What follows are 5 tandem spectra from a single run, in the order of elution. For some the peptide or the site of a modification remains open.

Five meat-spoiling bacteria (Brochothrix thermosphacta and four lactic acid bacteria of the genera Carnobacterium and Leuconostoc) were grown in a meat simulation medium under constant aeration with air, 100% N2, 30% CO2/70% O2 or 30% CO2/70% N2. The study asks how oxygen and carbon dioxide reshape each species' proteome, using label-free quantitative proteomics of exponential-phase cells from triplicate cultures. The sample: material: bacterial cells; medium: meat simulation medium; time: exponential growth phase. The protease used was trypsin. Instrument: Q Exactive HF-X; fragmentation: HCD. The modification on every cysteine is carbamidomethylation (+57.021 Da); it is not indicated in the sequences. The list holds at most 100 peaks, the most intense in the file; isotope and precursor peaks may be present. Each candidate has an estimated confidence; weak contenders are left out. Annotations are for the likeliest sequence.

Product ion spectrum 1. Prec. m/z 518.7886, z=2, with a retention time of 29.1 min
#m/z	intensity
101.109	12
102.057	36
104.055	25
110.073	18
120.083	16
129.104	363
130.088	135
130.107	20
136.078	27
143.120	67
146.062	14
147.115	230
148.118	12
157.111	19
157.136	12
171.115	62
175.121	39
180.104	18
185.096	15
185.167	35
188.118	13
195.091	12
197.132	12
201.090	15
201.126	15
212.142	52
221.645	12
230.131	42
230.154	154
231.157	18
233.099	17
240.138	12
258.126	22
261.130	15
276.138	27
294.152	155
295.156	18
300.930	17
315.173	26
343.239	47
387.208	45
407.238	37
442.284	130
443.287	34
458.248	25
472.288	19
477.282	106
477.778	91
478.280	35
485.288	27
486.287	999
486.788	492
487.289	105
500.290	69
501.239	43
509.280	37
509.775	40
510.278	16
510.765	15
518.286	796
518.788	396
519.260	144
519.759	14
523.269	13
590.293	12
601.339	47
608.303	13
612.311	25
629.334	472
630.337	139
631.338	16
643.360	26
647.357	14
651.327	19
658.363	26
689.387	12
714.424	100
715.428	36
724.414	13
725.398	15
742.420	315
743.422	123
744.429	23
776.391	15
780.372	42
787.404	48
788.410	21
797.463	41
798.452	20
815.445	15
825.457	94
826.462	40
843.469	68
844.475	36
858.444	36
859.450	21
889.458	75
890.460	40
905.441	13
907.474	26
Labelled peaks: 147.115 [y(1) +K]; 294.152 [y(2) +M(+15.99)]; 407.238 [y(3) +I]; 387.208 [b(3) +RTE]; 500.290 [b(4) +I]; 629.334 [b(5) +E]; 315.173 [b(5) 2+]; 742.420 [b(6) +I]; 889.458 [b(7) +M(+15.99)]; 129.104 [y(1)-H2O]; 130.088 [y(1)-NH3]; 230.154 [y(2)-CH4SO]; 343.239 [y(3)-CH4SO]; 612.311 [b(5)-NH3]; 724.414 [b(6)-H2O]; 725.398 [b(6)-NH3]; 825.457 [b(7)-CH4SO]; 601.339 [a(5)]; 714.424 [a(6)]; 486.287 [prec-CH4SO 2+]; 509.280 [prec-H2O 2+]; 509.775 [prec-NH3 2+]; 518.286 [prec 2+]; 101.109 [imm. K]; 102.057 [imm. E]; 104.055 [imm. M]; 130.107 [y(1)-H2O M+1]; 148.118 [y(1) M+1]; 231.157 [y(2)-CH4SO M+1]; 295.156 [y(2) M+1]; 486.788 [prec-CH4SO 2+ M+1]; 487.289 [prec-CH4SO 2+ M+2]; 510.278 [prec-NH3 2+ M+1]; 518.788 [prec 2+ M+1]; 630.337 [b(5) M+1]; 631.338 [b(5) M+2]; 715.428 [a(6) M+1]; 743.422 [b(6) M+1]; 744.429 [b(6) M+2]; 826.462 [b(7)-CH4SO M+1]; 890.460 [b(7) M+1]
Top candidate: RTEIEIM(+15.99)K at M+1
Estimated probability: 0.98
Alternatives: -
Measured neutral mass: 1035.563 Da (M+1 peak)

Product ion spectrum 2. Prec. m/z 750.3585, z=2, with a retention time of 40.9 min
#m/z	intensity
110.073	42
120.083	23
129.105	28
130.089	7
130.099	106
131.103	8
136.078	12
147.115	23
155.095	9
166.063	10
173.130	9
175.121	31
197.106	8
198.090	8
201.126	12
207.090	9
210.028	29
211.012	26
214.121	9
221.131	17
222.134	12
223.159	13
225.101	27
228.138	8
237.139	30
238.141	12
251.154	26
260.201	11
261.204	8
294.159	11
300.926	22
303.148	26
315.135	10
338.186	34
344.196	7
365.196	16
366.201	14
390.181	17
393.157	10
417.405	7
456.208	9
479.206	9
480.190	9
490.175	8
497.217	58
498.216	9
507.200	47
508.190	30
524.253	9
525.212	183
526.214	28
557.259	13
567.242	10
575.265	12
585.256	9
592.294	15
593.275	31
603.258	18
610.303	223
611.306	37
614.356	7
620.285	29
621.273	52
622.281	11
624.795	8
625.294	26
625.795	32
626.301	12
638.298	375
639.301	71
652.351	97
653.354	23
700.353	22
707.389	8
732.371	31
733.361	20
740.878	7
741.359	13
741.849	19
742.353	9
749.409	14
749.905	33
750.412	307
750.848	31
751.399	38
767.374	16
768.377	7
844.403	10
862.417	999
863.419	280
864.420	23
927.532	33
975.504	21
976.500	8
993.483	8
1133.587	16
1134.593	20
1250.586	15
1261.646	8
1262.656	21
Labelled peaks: none made
Top candidate: no peptide assigned
Measured neutral mass: 1498.702 Da

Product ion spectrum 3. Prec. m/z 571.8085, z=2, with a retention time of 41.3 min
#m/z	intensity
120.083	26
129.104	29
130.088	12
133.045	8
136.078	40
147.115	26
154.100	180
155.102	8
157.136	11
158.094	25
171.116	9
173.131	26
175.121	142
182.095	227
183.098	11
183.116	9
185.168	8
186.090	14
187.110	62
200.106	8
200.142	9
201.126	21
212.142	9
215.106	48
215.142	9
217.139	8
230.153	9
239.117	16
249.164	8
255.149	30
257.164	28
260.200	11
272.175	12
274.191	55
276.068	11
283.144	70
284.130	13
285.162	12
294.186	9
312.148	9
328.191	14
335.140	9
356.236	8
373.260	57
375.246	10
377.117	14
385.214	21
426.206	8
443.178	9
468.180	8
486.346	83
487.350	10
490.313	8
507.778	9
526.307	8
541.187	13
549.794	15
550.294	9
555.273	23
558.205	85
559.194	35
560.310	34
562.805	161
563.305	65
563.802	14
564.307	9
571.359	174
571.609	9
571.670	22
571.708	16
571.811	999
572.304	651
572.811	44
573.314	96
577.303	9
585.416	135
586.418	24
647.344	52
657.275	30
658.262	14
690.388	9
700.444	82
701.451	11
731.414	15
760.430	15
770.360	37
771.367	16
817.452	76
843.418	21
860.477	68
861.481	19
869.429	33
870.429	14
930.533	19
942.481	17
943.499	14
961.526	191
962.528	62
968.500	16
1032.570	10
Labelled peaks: none made
Top candidate: none found
Measured neutral mass: 1141.602 Da

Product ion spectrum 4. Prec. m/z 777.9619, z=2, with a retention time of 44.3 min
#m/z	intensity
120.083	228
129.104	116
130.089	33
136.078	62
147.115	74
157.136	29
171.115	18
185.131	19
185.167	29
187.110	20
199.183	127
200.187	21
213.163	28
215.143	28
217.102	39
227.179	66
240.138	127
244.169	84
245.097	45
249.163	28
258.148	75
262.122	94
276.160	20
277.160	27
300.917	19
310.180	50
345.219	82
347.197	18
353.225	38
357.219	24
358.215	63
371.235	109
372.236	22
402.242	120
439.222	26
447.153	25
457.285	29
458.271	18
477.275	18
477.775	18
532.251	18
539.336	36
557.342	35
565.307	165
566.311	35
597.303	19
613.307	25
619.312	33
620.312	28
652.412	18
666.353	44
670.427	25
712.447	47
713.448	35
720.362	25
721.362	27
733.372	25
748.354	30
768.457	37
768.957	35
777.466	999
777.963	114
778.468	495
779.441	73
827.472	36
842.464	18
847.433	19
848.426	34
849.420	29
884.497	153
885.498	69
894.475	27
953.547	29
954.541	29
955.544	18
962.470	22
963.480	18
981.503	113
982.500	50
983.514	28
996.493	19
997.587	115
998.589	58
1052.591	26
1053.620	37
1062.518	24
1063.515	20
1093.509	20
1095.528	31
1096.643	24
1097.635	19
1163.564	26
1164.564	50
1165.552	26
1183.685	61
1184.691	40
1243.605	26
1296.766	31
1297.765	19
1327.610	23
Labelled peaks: 147.115 [y(1) +K]; 244.169 [y(2) +P]; 358.215 [y(3) +N]; 457.285 [y(4) +V]; 712.447 [y(7) +GVV]; 827.472 [y(8) +N(+0.98)]; 884.497 [y(9) +G]; 997.587 [y(10) +I]; 1096.643 [y(11) +V]; 1183.685 [y(12) +S]; 1296.766 [y(13) +I]; 258.148 [b(2) +EK]; 371.235 [b(3) +I]; 458.271 [b(4) +S]; 557.342 [b(5) +V]; 670.427 [b(6) +I]; 842.464 [b(8) +GN(+0.98)]; 129.104 [y(1)-H2O]; 130.089 [y(1)-NH3]; 240.138 [b(2)-H2O]; 353.225 [b(3)-H2O]; 652.412 [b(6)-H2O]; 768.457 [prec-H2O 2+]; 357.219 [internal SVIG]; 372.236 [b(3) M+1]; 713.448 [y(7) M+1]; 768.957 [prec-H2O 2+ M+1]; 885.498 [y(9) M+1]; 998.589 [y(10) M+1]; 1184.691 [y(12) M+1]; 1297.765 [y(13) M+1]
Top candidate: EKISVIGN(+0.98)GVVVNPK at M+1
Estimated probability: 0.90
Alternatives: -
Measured neutral mass: 1553.909 Da (M+1 peak)

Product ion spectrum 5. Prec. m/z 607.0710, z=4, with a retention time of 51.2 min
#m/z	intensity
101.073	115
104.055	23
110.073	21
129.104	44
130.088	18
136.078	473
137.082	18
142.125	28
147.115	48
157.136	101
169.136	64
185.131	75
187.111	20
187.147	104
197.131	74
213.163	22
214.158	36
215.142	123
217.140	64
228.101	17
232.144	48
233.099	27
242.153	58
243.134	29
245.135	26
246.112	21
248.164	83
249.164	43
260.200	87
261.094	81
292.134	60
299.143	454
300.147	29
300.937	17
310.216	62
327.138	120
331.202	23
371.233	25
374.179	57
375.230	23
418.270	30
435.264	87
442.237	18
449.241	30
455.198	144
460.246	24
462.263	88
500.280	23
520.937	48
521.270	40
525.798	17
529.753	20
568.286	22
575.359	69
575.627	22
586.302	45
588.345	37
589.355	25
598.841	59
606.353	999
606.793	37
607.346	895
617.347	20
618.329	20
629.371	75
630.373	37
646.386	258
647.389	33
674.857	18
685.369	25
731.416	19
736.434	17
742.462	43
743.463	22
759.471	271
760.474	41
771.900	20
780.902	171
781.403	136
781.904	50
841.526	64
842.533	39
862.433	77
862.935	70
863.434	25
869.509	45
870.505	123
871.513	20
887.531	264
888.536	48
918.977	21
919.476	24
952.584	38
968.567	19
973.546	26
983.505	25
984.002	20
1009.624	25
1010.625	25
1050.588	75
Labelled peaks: 147.115 [y(1) +K]; 449.241 [y(5)]; 586.302 [y(6) +H]; 685.369 [y(7) +V]; 968.567 [y(10) +VAL]; 617.347 [y(12) 2+ +HQ]; 674.857 [y(13) 2+ +D]; 780.902 [y(15) 2+ +PD]; 520.937 [y(15) 3+]; 862.433 [y(16) 2+ +Y]; 918.977 [y(17) 2+ +I]; 983.505 [y(18) 2+ +E]; 215.142 [b(2) +LT]; 129.104 [y(1)-H2O]; 130.088 [y(1)-NH3]; 568.286 [y(6)-H2O]; 771.900 [y(15)-H2O 2+]; 197.131 [b(2)-H2O]; 310.216 [b(3)-H2O]; 187.147 [a(2)]; 374.179 [internal LME]; 101.073 [imm. Q]; 104.055 [imm. M]; 110.073 [imm. H]; 136.078 [imm. Y]; 137.082 [imm. Y M+1]; 521.270 [y(15) 3+ M+1]; 781.403 [y(15) 2+ M+1]; 781.904 [y(15) 2+ M+2]; 862.935 [y(16) 2+ M+1]; 863.434 [y(16) 2+ M+2]; 919.476 [y(17) 2+ M+1]; 984.002 [y(18) 2+ M+1]
Top candidate: LTLMEIYPDDHQVALVHSAGSK at M+1
Estimated probability: 0.99
Alternatives: -
Measured neutral mass: 2424.255 Da (M+1 peak)